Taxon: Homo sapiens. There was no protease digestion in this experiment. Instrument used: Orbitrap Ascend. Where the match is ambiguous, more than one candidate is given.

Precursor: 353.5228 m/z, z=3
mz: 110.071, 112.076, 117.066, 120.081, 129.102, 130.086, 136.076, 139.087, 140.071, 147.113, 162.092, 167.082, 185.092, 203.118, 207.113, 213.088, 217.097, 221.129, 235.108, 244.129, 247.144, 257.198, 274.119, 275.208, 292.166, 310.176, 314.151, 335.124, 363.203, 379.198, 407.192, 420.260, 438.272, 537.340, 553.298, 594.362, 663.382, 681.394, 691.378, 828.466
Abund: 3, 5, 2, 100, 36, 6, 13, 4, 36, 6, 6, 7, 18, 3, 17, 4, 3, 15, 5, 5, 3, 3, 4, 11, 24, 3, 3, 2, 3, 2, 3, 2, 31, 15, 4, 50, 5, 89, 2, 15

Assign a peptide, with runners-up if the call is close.
ETFSGVYKK
Est. probability: 99%

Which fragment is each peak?
  147.113 y1+
  275.208 y2+
  438.272 y3+
  537.340 y4+
  594.362 y5+
  681.394 y6+
  828.466 y7+
  129.102 y1-H2O+
  130.086 y1-NH3+
  257.198 y2-H2O+
  420.260 y3-H2O+
  663.382 y6-H2O+
  213.088 b2-H2O+
  207.113 FS-CO internal
  217.097 FS-H2O internal
  235.108 FS internal
  244.129 SGV internal
  292.166 YK internal
  407.192 SGVY internal
  120.081 imm(F)
  136.076 imm(Y)

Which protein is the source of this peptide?
Small ribosomal subunit protein eS7 (RPS7, P62081), residues 171 to 179.

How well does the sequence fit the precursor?
m/z calculated: 353.5221. Resulting error: +2.0 ppm.